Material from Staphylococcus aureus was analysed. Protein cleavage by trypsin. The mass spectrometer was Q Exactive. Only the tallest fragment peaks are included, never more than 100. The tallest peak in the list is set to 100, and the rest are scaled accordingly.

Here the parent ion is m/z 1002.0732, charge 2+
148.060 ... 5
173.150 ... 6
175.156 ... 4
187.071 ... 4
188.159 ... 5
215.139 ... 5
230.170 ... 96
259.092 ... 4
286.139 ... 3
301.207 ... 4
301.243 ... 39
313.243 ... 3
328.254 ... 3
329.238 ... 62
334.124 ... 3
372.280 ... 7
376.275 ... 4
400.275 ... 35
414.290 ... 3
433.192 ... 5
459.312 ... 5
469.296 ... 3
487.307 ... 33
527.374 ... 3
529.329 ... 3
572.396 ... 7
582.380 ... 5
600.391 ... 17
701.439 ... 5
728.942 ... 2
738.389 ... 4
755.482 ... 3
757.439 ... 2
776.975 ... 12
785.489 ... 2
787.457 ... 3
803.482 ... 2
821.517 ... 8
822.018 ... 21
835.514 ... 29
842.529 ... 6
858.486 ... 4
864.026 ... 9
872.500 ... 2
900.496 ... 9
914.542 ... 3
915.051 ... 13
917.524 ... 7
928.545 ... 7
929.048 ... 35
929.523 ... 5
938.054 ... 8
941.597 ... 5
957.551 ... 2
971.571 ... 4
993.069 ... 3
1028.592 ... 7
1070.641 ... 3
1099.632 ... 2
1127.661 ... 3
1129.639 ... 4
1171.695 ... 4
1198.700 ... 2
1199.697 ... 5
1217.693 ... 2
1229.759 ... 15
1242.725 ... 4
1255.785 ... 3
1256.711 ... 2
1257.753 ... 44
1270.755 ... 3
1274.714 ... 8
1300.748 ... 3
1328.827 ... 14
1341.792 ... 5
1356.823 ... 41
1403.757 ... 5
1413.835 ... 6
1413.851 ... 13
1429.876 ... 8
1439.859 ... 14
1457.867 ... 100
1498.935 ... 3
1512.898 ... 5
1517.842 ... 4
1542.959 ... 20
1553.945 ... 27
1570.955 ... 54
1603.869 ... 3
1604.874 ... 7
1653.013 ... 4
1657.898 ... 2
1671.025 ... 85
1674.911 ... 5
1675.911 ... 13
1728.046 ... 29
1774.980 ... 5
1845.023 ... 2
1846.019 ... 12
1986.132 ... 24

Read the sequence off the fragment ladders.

From precursor m/z 1002.0732 and charge 2+, the neutral mass comes to 2002.132 Da.

y series, C-terminal end first, starting from the mass of water plus a proton (19.018):
y1 148.060: +129.042 = E
y? 334.124: +186.064 = tentatively W, or A + D, or E + G, order unknown
y? 433.192: +99.068 = V
y? 1217.693: +784.501 = a stretch that the mass alone does not identify
y? 1274.714: +57.021 = G
y? 1403.757: +129.043 = E
y? 1603.869: +200.112 = tentatively L/I + S, or T + V, order unknown
y? 1674.911: +71.042 = A
From the last y ion to the intact peptide (MH+): 328.23 = V with the terminal +229.16

Starting from a proton (1.007), the b series reads from the N-terminus:
b1 329.238: +328.231 = V with the terminal +229.16
b2 400.275: +71.037 = A
b3 487.307: +87.032 = S
b4 600.391: +113.084 = L/I
b? 900.496: +300.105 = tentatively H + Y, or N + W, order unknown
b? 1257.753: +357.257 = K(+229.16)
b? 1356.823: +99.070 = V
b? 1457.867: +101.044 = T
b? 1570.955: +113.088 = L/I

Given the precursor mass, the b ion at 900.496 and the y ion at 1217.693 break bonds that are 114.04 apart: N

The steps fix [+229.1629]-VASLEGNK[+229.1629]VTLV[gap 186.064]E, where a mass stands for residues that they leave open. I and L are not distinguished.

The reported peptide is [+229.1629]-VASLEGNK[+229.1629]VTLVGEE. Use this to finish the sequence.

186.064 Da is GE, whose residues add up to 186.064.
Total: 2002.135 Da calculated, 2002.132 Da from the precursor.

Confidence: 0.99
Annotation: 148.06 is y1; 334.12 is y3; 433.19 is y4; 1217.69 is y9; 1274.71 is y10; 1403.76 is y11; 1603.87 is y13; 1674.91 is y14; 329.24 is b1; 400.28 is b2; 487.31 is b3; 600.39 is b4; 900.50 is b7; 1257.75 is b8; 1356.82 is b9; 1457.87 is b10; 1570.96 is b11; 835.51 is b12^2; 864.03 is b13^2; 928.55 is b14^2; 259.09 is y2-18; 1256.71 is y10-18; 469.30 is b3-18; 582.38 is b4-18; 1439.86 is b10-18; 776.98 is b11-18^2; 301.24 is a1; 372.28 is a2; 459.31 is a3; 572.40 is a4; 872.50 is a7; 1229.76 is a8; 1328.83 is a9; 1429.88 is a10; 1542.96 is a11; 993.07 is parent-18^2; 187.07 is int(EG); 215.14 is int(TL); 286.14 is int(VGE); 529.33 is int(GNK[+229.1629]); 230.17 is cleaved tag